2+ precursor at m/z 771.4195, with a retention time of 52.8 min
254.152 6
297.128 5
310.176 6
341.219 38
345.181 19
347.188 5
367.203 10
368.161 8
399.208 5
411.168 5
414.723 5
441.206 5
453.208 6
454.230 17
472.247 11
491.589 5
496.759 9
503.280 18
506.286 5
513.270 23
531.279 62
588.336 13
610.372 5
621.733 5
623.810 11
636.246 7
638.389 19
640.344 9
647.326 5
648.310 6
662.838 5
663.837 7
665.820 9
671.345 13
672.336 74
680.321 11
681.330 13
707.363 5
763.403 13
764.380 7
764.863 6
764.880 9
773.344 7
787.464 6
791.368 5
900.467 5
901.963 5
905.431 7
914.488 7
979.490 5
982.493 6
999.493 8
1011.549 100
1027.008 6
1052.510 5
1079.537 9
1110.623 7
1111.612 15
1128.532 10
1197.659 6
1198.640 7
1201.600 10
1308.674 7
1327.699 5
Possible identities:
1) SKESVPEFPLSPPK, 0.99
Modifications: none | Formula: C71H112N16O22 | Precursor error: +7.0 ppm | Explained intensity: 44% | Backbone bonds with an ion: 7 of 13 | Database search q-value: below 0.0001 | Measured neutral mass: 1540.824 Da
Assignments: 341.22 [y3], 638.39 [y6], 914.49 [y8], 1011.55 [y9], 506.29 [y9(2+)], 1110.62 [y10], 1197.66 [y11], 663.84 [y12(2+)], 345.18 [b3], 531.28 [b5], 1201.60 [b11], 1308.67 [y12-H2O], 513.27 [b5-H2O], 503.28 [a5], 671.35 [int. PEFPLS]

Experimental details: The sample originates from Homo sapiens. Experimental condition: material: cerebral cortex; clinical group: Alzheimer disease; extract: sarkosyl-insoluble fraction. The protease here was trypsin. Spectrometer: timsTOF Pro.